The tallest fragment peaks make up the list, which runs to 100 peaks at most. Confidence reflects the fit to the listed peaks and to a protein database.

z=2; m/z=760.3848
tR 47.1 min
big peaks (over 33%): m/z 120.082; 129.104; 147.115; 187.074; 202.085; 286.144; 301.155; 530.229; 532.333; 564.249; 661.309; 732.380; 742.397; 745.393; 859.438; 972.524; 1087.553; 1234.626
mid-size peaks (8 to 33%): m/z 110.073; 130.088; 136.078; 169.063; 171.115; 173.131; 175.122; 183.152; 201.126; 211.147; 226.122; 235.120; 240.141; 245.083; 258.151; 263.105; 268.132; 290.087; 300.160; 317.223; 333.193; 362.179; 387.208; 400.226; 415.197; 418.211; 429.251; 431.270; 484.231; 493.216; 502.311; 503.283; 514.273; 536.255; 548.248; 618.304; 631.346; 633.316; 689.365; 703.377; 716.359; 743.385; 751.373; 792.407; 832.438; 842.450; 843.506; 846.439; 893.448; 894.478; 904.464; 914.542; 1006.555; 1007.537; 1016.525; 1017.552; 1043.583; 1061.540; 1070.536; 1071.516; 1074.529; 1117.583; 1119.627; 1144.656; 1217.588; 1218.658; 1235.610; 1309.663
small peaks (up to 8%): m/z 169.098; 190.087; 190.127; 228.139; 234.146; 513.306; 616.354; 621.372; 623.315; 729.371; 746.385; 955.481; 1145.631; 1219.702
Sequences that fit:
1. EGVFDINNEANGIK: very high
PTMs: none
Elemental formula: C65H102N18O24
Theoretical neutral mass: 1518.7314 Da
Precursor error: +15.5 ppm
Bond coverage: 10 of 13
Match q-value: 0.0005
Protein's organism: Homo sapiens
Order taken from the database: E1-G2, E9-A10, G12-I13
Matched peaks: 120.082 [imm(F)] | 859.438 [y8+] | 1087.553 [y10+] | 187.074 [b2+] | 1234.626 [y11+] | 286.144 [b3+] | 972.524 [y9+] | 129.104 [y1-H2O+] | 530.229 [b5-H2O+] | 147.115 [y1+] | 745.393 [y7+] | 431.270 [y4+] | 268.132 [b3-H2O+] | 130.088 [y1-NH3+] | 631.346 [y6+] | 169.063 [b2-H2O+] | 258.151 [a3+] | 362.179 [int(VFD)] | 317.223 [y3+] | 548.248 [b5+] | 1217.588 [y11-NH3+] | 751.373 [parent-H2O++] | 1070.536 [y10-NH3+]

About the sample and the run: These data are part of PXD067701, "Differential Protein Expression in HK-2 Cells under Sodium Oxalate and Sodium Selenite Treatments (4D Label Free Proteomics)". Taxon: Homo sapiens. Experimental condition: strain: HK-2; material: cells. Proteolysis: trypsin. Instrument: Q Exactive (fragmentation by HCD).